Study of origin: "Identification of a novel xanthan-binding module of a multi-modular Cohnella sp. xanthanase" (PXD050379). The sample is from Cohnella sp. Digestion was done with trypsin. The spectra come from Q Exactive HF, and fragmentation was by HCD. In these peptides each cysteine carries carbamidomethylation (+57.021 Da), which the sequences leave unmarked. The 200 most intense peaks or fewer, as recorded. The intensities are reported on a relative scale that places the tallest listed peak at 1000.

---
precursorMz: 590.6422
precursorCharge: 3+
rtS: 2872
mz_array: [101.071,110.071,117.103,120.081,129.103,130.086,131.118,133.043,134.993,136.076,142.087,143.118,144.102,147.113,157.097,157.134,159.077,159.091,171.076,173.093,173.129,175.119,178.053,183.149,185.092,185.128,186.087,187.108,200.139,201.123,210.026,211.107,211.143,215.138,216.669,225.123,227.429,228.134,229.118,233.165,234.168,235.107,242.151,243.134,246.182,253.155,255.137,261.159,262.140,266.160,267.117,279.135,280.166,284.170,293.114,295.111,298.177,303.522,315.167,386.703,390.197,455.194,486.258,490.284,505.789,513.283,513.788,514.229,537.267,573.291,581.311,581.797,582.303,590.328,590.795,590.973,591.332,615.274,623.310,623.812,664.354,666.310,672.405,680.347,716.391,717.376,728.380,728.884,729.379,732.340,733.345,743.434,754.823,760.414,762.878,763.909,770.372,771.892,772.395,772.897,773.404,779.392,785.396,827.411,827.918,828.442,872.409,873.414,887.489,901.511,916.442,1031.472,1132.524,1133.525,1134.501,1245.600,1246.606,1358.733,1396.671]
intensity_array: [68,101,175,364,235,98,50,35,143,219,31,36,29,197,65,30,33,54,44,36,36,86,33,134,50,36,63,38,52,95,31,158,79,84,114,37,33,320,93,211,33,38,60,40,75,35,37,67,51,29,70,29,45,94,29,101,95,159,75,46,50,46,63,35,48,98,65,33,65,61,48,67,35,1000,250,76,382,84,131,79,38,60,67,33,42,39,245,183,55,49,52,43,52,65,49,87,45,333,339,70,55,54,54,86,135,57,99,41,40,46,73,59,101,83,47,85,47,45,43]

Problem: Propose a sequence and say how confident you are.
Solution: VQSPILTDHIEFQDK
Match confidence: firm, 99%

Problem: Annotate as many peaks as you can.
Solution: 101.071: imm(Q), 110.071: imm(H), 120.081: imm(F), 129.103: y1-H2O+, 130.086: y1-NH3+, 147.113: y1+, 200.139: a2+, 211.107: b2-NH3+, 228.134: b2+, 262.140: y2+, 280.166: SPI-H2O internal, 298.177: SPI internal, 315.167: b3+, 390.197: y3+, 537.267: y4+, 623.310: y10++, 623.812: y10++ isotope, 666.310: y5+, 728.380: y12++, 728.884: y12++ isotope, 729.379: y12++ 2nd isotope, 762.878: y13-H2O++, 771.892: y13++, 772.395: y13++ isotope, 772.897: y13++ 2nd isotope, 773.404: y13++ 3rd isotope, 779.392: y6+, 827.411: y14-NH3++, 827.918: y14-NH3++ isotope, 916.442: y7+, 1031.472: y8+, 1132.524: y9+, 1133.525: y9+ isotope, 1245.600: y10+, 1246.606: y10+ isotope

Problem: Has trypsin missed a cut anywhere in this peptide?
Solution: No.

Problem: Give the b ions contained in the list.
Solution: b2 and b3.

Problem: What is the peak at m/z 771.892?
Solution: m/z 771.892 = y13++; the last 13 residues (SPILTDHIEFQDK), charge 2+.

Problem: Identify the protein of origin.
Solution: ADP-heptose synthase (KB449_12080, A0ABT6TFT8, Cohnella hashimotonis), residues 128 to 142.